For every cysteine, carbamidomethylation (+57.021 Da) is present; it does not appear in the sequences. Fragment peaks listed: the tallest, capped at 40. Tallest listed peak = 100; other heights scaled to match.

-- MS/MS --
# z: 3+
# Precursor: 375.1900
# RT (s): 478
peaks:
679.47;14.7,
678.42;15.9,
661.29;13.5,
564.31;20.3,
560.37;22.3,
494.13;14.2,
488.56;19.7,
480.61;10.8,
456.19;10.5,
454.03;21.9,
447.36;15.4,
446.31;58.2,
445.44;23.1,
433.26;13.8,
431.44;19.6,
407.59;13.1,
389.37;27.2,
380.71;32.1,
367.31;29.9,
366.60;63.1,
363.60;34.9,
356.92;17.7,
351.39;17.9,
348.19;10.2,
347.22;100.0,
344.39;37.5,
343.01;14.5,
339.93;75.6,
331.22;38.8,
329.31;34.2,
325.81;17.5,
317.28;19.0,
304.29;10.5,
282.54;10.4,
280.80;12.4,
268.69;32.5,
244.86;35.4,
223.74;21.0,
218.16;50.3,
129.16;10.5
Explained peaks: {"y1-H2O": 129.16, "y2": 218.16, "y4²⁺": 223.74, "y5²⁺": 280.80, "b4²⁺": 282.54, "b2": 304.29, "b5²⁺": 339.93, "y3": 347.22, "b6²⁺": 389.37, "b3": 433.26, "y4": 446.31, "y4 isotope": 447.36, "b7²⁺": 454.03, "y5": 560.37, "b4": 564.31, "b5": 678.42}
Top hit: FREMNVEAK
Reliability: firm
Calculated monoisotopic mass: 1122.5492 Da
Precursor mass error: -0.9 ppm
Source protein: Uncharacterized protein (Tb06.3A7.1270, Q585A3)
Organism: Trypanosoma brucei
Neutral mass: 1122.548 Da
Order taken from the database: F1-R2, A8-K9

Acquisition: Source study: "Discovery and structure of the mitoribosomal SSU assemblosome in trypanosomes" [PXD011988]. The analysed material came from Trypanosoma brucei brucei TREU927. Sample details: strain: TREU927; material: affinity-purified mitoribosomal small subunit assembly intermediate. Peptides were generated by digestion with trypsin. What were the spectra measured on? LTQ Orbitrap Elite. Fragment masses are of low resolution, good to about 0.5 m/z.